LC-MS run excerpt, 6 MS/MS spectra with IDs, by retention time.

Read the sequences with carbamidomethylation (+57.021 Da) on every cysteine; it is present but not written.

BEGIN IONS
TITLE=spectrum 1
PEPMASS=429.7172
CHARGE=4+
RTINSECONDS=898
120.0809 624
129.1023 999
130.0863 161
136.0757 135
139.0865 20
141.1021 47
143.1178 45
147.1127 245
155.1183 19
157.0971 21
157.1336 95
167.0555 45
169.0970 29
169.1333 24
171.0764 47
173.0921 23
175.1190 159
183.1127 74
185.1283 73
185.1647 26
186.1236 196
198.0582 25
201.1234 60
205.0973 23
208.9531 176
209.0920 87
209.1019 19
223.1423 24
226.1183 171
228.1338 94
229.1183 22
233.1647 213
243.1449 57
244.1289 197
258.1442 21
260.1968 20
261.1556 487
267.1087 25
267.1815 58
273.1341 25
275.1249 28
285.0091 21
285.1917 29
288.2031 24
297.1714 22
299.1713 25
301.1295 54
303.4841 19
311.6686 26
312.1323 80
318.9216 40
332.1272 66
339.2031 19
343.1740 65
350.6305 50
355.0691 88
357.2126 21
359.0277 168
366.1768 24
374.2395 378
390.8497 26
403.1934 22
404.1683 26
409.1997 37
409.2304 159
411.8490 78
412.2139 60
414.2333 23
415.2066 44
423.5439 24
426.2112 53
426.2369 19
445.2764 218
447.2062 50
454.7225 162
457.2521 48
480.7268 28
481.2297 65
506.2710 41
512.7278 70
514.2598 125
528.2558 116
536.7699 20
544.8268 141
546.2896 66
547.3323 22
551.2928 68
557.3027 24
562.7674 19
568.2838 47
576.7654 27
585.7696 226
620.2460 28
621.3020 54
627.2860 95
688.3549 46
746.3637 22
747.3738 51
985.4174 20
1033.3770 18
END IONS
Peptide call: GKVEHHYGFDTAINK (confident, 99%)
Modified residues: none
Labelled peaks:
120.08  imm(F)
129.10  y(1)-H2O
130.09  y(1)-NH3
136.08  imm(Y)
147.11  y(1)
157.13  AI-CO internal
169.10  b(2)-NH3
173.09  TA internal
185.13  AI internal
186.12  b(2)
201.12  VE-CO internal
205.10  GF internal
223.14  y(4)++
228.13  IN internal
229.12  VE internal
243.14  y(2)-H2O
244.13  y(2)-NH3
261.16  y(2)
267.11  EH internal
267.18  b(3)-H2O
273.13  HY-CO internal
275.12  HH internal
285.19  b(3)
299.17  AIN internal
301.13  HY internal
303.48  b(8)+++
357.21  y(3)-NH3
366.18  VEH internal
374.24  y(3)
390.85  b(10)+++
404.17  EHH internal
414.23  b(4)
426.21  b(7)++
445.28  y(4)
454.72  b(8)++
528.26  b(9)++
551.29  b(5)
576.77  b(10)-H2O++
585.77  b(10)++
627.29  b(11)-H2O++
688.35  b(6)

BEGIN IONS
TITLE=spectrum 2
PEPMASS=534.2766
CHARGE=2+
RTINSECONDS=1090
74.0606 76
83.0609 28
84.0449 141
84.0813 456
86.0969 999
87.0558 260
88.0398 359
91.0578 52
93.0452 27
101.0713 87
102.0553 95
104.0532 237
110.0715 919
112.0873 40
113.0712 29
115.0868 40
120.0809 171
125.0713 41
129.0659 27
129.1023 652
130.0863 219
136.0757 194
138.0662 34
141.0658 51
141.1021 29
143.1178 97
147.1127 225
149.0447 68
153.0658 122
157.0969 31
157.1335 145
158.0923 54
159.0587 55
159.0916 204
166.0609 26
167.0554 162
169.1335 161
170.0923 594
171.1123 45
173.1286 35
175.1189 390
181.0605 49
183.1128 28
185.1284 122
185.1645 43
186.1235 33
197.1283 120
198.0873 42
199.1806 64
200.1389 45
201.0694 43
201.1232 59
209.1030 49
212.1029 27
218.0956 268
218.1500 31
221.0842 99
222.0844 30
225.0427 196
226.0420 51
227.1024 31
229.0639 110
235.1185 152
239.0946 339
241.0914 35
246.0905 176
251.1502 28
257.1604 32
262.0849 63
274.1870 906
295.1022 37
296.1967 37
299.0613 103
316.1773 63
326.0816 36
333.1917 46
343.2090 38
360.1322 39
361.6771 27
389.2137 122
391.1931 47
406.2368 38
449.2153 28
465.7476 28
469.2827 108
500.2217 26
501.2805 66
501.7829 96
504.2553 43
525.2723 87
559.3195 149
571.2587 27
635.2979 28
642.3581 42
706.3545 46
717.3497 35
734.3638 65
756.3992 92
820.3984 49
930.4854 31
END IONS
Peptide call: HPVVMGNWK (confident, 99%)
Modified residues: none
Labelled peaks:
84.08  imm(K-NH3)
87.06  imm(N)
104.05  imm(M)
110.07  imm(H)
129.10  y(1)-H2O
130.09  y(1)-NH3
147.11  y(1)
159.09  imm(W)
235.12  b(2)
316.18  b(3)-H2O
333.19  y(2)
465.75  y(8)++
504.26  y(4)
525.27  parent-H2O++
635.30  y(5)
717.35  b(7)-H2O
734.36  y(6)
930.49  y(8)
Likely co-fragmented peptide: NMNM[Oxidation]GIDVR (2+, m/z 533.24): y(1) 175.12, b(2) 246.09, y(2) 274.19, b(3) 360.13, y(3) 389.21, y(5) 559.32, y(6) 706.35, y(7) 820.40

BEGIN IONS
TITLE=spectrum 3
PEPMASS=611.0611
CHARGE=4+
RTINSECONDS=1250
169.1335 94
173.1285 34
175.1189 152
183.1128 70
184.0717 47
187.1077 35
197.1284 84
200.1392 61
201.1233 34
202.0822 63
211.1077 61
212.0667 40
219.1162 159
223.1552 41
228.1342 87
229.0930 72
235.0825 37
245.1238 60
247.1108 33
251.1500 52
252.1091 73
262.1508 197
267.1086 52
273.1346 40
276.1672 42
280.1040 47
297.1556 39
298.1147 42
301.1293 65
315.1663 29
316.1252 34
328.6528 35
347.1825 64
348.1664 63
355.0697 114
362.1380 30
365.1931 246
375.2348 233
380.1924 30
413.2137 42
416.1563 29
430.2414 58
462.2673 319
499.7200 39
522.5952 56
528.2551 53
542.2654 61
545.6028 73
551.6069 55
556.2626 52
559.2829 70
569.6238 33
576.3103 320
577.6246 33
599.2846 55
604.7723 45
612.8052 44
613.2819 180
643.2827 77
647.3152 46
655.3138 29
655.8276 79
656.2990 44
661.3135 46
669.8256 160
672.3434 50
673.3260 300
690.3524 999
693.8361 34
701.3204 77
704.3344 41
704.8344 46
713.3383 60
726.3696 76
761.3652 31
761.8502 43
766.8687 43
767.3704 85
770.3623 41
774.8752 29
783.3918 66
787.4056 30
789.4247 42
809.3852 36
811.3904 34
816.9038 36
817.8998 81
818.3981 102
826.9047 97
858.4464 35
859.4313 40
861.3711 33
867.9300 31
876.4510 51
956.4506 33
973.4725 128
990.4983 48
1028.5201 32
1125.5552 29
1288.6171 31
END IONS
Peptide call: INHYDTSKEHILNSVNNSLSR (confident, 99%)
Modified residues: none
Labelled peaks:
173.13  SL-CO internal
175.12  y(1)
183.11  SL-H2O internal
184.07  NS-H2O internal
187.11  SV internal
200.14  a(2)
201.12  SL internal
202.08  NS internal
211.11  b(2)-NH3
223.16  HI-CO internal
228.13  b(2)
229.09  NN internal
245.12  y(2)-NH3
251.15  HI internal
252.11  NH internal
262.15  y(2)
267.11  EH internal
273.13  HY-CO internal
297.16  LNS-H2O internal
298.11  NNS-H2O internal
301.13  HY internal
315.17  LNS internal
316.13  NNS internal
347.18  b(3)-H2O
348.17  b(3)-NH3
365.19  b(3)
375.23  y(3)
380.19  EHI internal
416.16  HYD internal
462.27  y(4)
522.60  b(13)+++
528.26  b(4)
551.61  b(14)+++
559.28  y(5)-NH3
576.31  y(5)
604.77  b(10)-NH3++
613.28  b(10)++
643.28  b(5)
661.31  b(11)-NH3++
669.83  b(11)++
672.34  y(6)-H2O
673.33  y(6)-NH3
690.35  y(6)
726.37  b(12)++
774.88  b(13)-NH3++
783.39  b(13)++
789.42  y(7)
817.90  b(14)-H2O++
818.40  b(14)-NH3++
826.90  b(14)++
858.45  y(8)-H2O
859.43  y(8)-NH3
867.93  b(15)-NH3++
876.45  y(8)
973.47  y(9)-NH3
990.50  y(9)

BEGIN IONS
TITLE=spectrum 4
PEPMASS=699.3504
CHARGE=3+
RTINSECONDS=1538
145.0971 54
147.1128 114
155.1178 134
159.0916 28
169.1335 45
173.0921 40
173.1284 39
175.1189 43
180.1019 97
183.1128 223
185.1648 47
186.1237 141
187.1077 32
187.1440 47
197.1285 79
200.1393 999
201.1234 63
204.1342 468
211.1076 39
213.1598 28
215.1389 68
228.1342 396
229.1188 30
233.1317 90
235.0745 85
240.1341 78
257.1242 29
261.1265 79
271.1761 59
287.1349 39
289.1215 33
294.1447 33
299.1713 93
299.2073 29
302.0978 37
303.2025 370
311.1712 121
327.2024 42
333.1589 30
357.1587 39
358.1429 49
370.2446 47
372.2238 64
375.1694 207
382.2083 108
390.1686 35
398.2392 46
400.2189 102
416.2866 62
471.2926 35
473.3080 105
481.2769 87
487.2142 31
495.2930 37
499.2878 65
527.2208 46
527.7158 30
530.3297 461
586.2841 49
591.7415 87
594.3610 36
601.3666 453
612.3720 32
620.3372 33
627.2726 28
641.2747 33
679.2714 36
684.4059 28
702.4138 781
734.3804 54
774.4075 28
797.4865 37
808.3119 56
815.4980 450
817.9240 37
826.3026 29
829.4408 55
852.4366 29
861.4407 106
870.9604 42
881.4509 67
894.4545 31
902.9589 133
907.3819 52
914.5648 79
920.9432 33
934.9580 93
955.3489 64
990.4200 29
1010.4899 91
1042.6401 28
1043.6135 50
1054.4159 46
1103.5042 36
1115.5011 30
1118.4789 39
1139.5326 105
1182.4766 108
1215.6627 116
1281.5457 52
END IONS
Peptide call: NLM[Oxidation]SSM[Oxidation]GKGDEVLTAGGLVGK (confident, 99%)
Modified residues: oxidation on M3 and oxidation on M6
Labelled peaks:
145.10  TA-CO internal
147.11  y(1)
173.09  TA internal
185.16  VL-CO internal
186.12  y(2)-H2O
187.11  y(2)-NH3
187.14  LT-CO internal
197.13  LT-H2O internal
200.14  a(2)
201.12  EV-CO internal
204.13  y(2)
211.11  b(2)-NH3
213.16  VL internal
215.14  LT internal
228.13  b(2)
229.12  EV internal
235.07  M[Oxidation]S internal
287.13  TAGG internal
299.17  AGGL internal
302.10  GDE internal
303.20  y(3)
311.17  b(3)-CH4SO
327.20  GGLV internal
333.16  M[Oxidation]GK internal
357.16  b(3)-H2O
358.14  b(3)-NH3
375.17  b(3)
416.29  y(4)
473.31  y(5)
527.22  b(10)++
530.33  y(6)
591.74  b(11)++
601.37  y(7)
641.27  b(12)++
684.41  y(8)-H2O
702.41  y(8)
774.41  y(16)++
797.49  y(9)-H2O
815.50  y(9)
817.92  y(17)++
829.44  y(18)-CH4SO++
852.44  y(18)-H2O++
861.44  y(18)++
902.96  y(19)-CH4SO++
914.56  y(10)
934.96  y(19)++
1043.61  y(11)
1118.48  b(11)-CH4SO
1182.48  b(11)
1215.66  y(13)
1281.55  b(12)
Likely co-fragmented peptide: M[Oxidation]LEEFNGSLSTR (2+, m/z 700.33): y(1) 175.12, b(2) 261.13, b(3) 390.17, y(6) 620.34, y(7) 734.38, y(8) 881.45, y(9) 1010.49, y(10) 1139.53

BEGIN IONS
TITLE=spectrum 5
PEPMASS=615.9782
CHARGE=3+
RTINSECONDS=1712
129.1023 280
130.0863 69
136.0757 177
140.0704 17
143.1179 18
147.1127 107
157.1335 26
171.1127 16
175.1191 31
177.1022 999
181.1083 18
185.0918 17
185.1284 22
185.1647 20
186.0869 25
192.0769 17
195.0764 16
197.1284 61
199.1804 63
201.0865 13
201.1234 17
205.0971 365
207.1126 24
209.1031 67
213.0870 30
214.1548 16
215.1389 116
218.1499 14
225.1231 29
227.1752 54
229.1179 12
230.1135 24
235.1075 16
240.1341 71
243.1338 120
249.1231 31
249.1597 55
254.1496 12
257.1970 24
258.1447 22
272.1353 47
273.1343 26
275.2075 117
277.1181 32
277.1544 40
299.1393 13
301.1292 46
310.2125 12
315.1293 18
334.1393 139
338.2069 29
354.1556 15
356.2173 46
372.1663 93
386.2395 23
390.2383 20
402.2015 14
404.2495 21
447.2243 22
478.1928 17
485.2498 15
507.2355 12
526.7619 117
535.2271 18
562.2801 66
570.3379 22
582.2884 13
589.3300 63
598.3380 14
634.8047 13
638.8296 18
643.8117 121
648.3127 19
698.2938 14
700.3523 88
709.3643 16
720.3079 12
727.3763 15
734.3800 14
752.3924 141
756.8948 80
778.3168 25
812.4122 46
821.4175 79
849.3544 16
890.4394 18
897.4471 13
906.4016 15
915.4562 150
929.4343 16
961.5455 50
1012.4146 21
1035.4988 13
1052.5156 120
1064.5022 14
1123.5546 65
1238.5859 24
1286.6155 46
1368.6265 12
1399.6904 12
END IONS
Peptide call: GFELLYAHYYGQEKK (confident, 99%)
Modified residues: none
Labelled peaks:
129.10  y(1)-H2O
130.09  y(1)-NH3
136.08  imm(Y)
147.11  y(1)
177.10  a(2)
181.11  AH-CO internal
186.09  GQ internal
199.18  LL-CO internal
205.10  b(2)
207.11  YA-CO internal
209.10  AH internal
215.14  EL-CO internal
225.12  EL-H2O internal
227.18  LL internal
235.11  YA internal
243.13  EL internal
249.12  FE-CO internal
249.16  LY-CO internal
257.20  y(2)-H2O
258.14  y(4)-NH3++
273.13  HY-CO internal
275.21  y(2)
277.12  FE internal
277.15  LY internal
301.13  HY internal
315.13  GQE internal
334.14  b(3)
338.21  ELL-H2O internal
356.22  ELL internal
372.17  YAH internal
386.24  y(3)-H2O
390.24  LLY internal
404.25  y(3)
447.22  b(4)
478.19  YGQE internal
485.25  LYAH internal
526.76  y(8)++
535.23  YAHY internal
562.28  y(9)++
589.33  y(5)
634.80  y(10)-H2O++
643.81  y(10)++
700.35  y(11)++
734.38  y(6)-H2O
752.39  y(6)
756.89  y(12)++
812.41  y(13)-H2O++
821.42  y(13)++
897.45  y(7)-H2O
915.46  y(7)
1052.52  y(8)
1123.55  y(9)
1286.62  y(10)
1399.69  y(11)

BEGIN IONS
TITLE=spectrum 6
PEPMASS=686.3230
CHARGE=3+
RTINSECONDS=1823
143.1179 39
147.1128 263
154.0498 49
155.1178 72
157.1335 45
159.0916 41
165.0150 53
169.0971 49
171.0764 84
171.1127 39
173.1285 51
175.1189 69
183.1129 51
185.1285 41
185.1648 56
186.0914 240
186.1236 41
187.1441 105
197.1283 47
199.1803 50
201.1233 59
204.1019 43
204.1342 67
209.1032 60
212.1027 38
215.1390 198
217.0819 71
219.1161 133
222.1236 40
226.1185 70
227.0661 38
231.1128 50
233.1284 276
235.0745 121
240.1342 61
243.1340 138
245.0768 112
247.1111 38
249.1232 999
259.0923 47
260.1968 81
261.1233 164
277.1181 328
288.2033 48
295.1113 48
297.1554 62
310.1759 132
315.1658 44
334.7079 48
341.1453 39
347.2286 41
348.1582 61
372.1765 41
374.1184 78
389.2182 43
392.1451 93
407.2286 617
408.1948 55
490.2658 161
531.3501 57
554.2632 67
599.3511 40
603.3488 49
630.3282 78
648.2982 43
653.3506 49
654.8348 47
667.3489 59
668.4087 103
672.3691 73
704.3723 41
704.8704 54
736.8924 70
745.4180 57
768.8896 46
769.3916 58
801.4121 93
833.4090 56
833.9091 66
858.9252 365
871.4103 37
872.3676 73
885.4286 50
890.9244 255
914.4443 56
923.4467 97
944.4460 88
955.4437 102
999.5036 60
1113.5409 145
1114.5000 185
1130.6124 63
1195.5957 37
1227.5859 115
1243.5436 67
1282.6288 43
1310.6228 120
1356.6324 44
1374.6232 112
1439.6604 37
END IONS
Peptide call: FEDEEVQRDIEIM[Oxidation]PYK (confident, 99%)
Modified residues: oxidation on M13
Labelled peaks:
147.11  y(1)
249.12  a(2)
277.12  b(2)
310.18  y(2)
374.12  EDE internal
389.22  y(3)-H2O
392.15  b(3)
407.23  y(3)
490.27  y(4)-CH4SO
554.26  y(4)
603.35  y(5)-CH4SO
654.83  y(10)++
667.35  y(5)
672.37  y(11)-CH4SO++
704.37  y(11)++
704.87  y(11)++ M+1
736.89  y(12)-CH4SO++
768.89  y(12)++
769.39  y(12)++ M+1
801.41  y(13)-CH4SO++
833.41  y(13)++
833.91  y(13)++ M+1
858.93  y(14)-CH4SO++
890.92  y(14)++
923.45  y(15)-CH4SO++
955.44  y(15)++

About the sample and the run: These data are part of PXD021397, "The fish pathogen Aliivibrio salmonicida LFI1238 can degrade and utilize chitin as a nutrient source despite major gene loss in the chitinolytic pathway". The material is from Aliivibrio salmonicida LFI1238. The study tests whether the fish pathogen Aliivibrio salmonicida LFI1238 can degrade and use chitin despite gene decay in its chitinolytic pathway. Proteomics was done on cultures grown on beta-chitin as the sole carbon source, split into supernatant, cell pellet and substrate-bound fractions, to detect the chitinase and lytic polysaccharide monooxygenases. Conditions of this sample: strain: LFI1238; medium: minimal medium with 1% beta-chitin as sole carbon source; time: mid-exponential phase. Digestion protease: trypsin. Instrument = Q Exactive; fragmentation = HCD.